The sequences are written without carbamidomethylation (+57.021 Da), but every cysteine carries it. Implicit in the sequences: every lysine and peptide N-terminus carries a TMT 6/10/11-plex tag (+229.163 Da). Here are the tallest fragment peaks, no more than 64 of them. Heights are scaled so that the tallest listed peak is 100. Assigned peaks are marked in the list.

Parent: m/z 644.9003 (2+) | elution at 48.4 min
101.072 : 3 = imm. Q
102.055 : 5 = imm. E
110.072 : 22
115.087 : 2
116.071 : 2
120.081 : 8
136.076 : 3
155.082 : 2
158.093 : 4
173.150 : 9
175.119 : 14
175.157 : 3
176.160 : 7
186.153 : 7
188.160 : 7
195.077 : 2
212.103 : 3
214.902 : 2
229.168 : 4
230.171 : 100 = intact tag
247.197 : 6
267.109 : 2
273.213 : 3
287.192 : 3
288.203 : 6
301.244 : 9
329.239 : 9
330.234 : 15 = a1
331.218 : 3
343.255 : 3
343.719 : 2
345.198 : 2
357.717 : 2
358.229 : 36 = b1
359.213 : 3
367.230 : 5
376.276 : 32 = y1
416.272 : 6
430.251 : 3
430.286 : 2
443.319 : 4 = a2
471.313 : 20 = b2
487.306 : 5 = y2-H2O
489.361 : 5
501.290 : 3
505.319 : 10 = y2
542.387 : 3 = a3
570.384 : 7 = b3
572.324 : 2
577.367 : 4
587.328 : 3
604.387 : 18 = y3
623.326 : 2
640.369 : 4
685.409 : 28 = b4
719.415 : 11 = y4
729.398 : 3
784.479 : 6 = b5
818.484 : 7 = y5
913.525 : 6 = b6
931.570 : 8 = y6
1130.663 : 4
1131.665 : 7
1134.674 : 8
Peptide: QLVDVEK - near certain, 99%
Mods: only the fixed ones
Intensity explained: 60%
Backbone bonds with an ion: 6 of 6
Source protein: Ufm1-specific protease 2 (Ufsp2, Q99K23)
Protein positions: 168-174
Organism: Mus musculus
Observed mass: 1287.786 Da

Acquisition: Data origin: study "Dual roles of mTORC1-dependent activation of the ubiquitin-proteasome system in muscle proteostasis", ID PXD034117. The sample originates from Mus musculus. Sample conditions: material: skeletal muscle. Protease: trypsin. Instrument | Q Exactive HF.